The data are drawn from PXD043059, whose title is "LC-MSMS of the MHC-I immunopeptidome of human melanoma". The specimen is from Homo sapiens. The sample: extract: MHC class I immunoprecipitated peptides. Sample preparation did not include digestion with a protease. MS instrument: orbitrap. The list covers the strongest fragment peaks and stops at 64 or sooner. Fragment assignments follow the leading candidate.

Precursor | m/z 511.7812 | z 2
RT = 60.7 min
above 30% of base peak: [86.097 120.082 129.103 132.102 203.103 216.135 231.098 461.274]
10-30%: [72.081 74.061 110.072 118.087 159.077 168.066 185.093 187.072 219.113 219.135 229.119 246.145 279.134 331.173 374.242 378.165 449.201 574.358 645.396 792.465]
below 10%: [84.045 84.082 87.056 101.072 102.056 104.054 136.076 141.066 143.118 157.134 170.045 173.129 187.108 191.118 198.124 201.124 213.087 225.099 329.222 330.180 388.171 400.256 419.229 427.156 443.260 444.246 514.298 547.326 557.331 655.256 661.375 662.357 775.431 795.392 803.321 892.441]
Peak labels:
132.10	y1
246.15	y2
374.24	y3
461.27	y4
574.36	y5
645.40	y6
792.47	y7
231.10	b2
378.17	b3
449.20	b4
229.12	y2-NH3
443.26	y4-H2O
444.25	y4-NH3
557.33	y5-NH3
775.43	y7-NH3
213.09	b2-H2O
74.06	a1
203.10	a2
173.13	int IS-CO
191.12	int FA-CO
198.12	int SK-H2O
201.12	int IS
216.14	int SK
219.11	int FA
329.22	int ISK
330.18	int SKN
400.26	int AISK
419.23	int FAIS
84.05	immonium E-H2O
84.08	immonium K-NH3
86.10	immonium L/I
87.06	immonium N
102.06	immonium E
120.08	immonium F
Possible peptides:
1. TEFAISKNI, 0.99
Chemical formula: C46H75N11O15 | Theoretical neutral mass: 1021.5444 Da | Precursor mass error: +3.4 ppm | Explained intensity: 73% | Bond coverage: 7 of 8 | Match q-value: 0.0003 | Protein: Myotubularin-related protein 10 (MTMR10, Q9NXD2) | Position in protein: 516-524 | Species: Homo sapiens | Measured neutral mass: 1021.548 Da | Residues whose order the peaks leave open: T1-E2